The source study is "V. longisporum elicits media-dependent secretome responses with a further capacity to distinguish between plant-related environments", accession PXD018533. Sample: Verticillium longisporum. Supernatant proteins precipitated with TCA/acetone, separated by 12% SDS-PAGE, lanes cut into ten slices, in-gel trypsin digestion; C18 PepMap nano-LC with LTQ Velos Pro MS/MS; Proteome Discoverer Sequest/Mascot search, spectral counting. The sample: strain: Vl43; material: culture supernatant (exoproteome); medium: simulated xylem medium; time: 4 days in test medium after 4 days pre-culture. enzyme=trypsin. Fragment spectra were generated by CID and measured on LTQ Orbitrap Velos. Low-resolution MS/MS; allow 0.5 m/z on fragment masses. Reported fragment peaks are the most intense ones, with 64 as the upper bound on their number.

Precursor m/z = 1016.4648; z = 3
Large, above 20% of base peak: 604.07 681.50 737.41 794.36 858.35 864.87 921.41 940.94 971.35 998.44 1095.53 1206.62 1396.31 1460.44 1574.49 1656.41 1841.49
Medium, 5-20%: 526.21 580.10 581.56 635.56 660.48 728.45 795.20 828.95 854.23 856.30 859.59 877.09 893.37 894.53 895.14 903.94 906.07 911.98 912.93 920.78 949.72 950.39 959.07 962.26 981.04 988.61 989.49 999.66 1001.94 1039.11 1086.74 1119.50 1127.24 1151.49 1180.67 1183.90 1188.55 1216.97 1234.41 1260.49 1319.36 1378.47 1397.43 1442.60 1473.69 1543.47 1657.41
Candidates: {"LSGEDADGLLC(+57.02)EAQ(+0.98)NPGLPSEVITC(+57.02)GESK": 0.60, "LSGEDADGLLC(+57.02)EAQN(+0.98)PGLPSEVITC(+57.02)GESK": 0.25}
The doubt is over which residue is modified.
From protein: Effector protein PevD1 like (HYQ45_011649, A0A8I2ZDY5)
Position in protein: 60-88
Species: Verticillium longisporum
Precursor neutral mass: 3046.373 Da
Peaks accounted for (top candidate): y(14)²⁺ (737.41), y(11) (1206.62), b(15) (1574.49), y(7) (794.36), y(11)²⁺ (604.07), b(18)²⁺ (921.41), y(20)²⁺ (1095.53), b(17)²⁺ (864.87), b(14) (1460.44), y(6) (681.50), b(10) (971.35), b(9) (858.35), y(14) (1473.69), b(24)²⁺ (1234.41), b(23)²⁺ (1183.90), y(17)²⁺ (894.53), y(19)²⁺ (1039.11), y(7) M+1 (795.20), y(12)²⁺ (660.48), y(22)²⁺ (1180.67), y(8) (893.37), y(5) (580.10), y(14)-H2O²⁺ (728.45), y(11)-H2O (1188.55), b(12) (1260.49), y(18)²⁺ (959.07)